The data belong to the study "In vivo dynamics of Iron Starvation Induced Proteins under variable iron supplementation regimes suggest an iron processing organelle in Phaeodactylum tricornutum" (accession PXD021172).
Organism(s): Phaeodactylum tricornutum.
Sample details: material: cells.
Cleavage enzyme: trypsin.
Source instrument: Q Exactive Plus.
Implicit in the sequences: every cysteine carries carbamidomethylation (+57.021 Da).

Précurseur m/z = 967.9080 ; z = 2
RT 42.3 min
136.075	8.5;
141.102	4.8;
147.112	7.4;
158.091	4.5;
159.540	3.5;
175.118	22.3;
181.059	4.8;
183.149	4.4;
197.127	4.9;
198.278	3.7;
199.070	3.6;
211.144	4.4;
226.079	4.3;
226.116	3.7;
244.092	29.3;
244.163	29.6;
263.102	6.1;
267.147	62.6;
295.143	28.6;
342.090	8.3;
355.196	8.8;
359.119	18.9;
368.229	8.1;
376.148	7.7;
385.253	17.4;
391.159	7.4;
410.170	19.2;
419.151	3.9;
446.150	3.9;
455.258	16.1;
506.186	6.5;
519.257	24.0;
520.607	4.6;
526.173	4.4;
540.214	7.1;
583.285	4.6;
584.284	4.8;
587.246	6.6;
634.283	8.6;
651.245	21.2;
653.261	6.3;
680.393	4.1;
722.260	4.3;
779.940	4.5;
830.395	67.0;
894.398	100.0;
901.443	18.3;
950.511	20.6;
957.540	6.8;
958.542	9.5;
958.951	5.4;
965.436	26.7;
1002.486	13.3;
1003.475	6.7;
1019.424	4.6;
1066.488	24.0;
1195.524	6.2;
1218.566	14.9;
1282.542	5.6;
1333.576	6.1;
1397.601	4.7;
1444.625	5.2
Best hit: FFDQDSETAPYDM[+15.9949]QPK
Chance of being right: 0.99
Chemical formula: C85H119N19O31S
Monoisotopic mass: 1933.8040 Da
Precursor mass error: -1.3 ppm
Matched intensity: 74%
Backbone bonds with an ion: 11 of 15
Residues the ladder does not order: Q4-D5, P10-Y11, M13-Q14
Marked peaks: 147.112 (y1) | 244.163 (y2) | 519.257 (y4) | 634.283 (y5) | 894.398 (y7) | 965.436 (y8) | 1066.488 (y9) | 1195.524 (y10) | 1282.542 (y11) | 295.143 (b2) | 410.170 (b3) | 653.261 (b5) | 355.196 (y3-NH3) | 455.258 (y4-CH4SO) | 830.395 (y7-CH4SO) | 901.443 (y8-CH4SO) | 1002.486 (y9-CH4SO) | 1218.566 (y11-CH4SO) | 1333.576 (y12-CH4SO) | 267.147 (a2) | 226.116 (int QP) | 244.092 (int DQ) | 263.102 (int FD) | 359.119 (int DQD) | 376.148 (int PYD) | 391.159 (int FDQ) | 446.150 (int DQDS) | 506.186 (int FDQD) | 651.245 (int PYDM[+15.9949]Q) | 136.075 (Y immonium)